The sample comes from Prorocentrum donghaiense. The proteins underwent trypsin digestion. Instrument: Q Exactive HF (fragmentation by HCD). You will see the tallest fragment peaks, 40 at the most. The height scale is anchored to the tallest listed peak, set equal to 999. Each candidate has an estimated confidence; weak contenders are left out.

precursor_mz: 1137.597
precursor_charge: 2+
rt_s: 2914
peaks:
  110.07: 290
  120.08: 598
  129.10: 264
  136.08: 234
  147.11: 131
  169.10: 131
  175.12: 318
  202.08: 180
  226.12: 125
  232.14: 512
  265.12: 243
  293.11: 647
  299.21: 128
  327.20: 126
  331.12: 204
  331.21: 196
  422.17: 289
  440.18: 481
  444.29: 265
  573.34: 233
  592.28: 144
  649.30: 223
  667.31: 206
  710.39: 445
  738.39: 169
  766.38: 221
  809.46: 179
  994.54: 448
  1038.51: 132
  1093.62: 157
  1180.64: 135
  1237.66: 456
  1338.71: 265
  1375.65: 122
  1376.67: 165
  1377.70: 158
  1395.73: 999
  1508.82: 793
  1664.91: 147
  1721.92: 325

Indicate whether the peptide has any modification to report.
None.

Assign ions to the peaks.
175.12: y1
232.14: y2
331.21: y3
444.29: y4
573.34: y5
710.39: y6
809.46: y7
994.54: y9
1093.62: y10
1180.64: y11
1237.66: y12
1338.71: y13
1395.73: y14
1508.82: y15
1664.91: y17
1721.92: y18
293.11: b2
440.18: b3
667.31: b6
766.38: b7
422.17: b3-H2O
592.28: b5-H2O
649.30: b6-H2O
265.12: a2
738.39: a7
327.20: internal LGGV
110.07: Imm-H
120.08: Imm-F
136.08: Imm-Y

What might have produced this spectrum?
EYFLGGVLGTGSVGQVHELVGR 0.99

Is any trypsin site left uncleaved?
The peptide contains none.

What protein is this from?
ABC1 atypical kinase-like domain-containing protein (PCOR1329_LOCUS60689, A0ABN9VTK4, Prorocentrum cordatum), residues 59 to 80.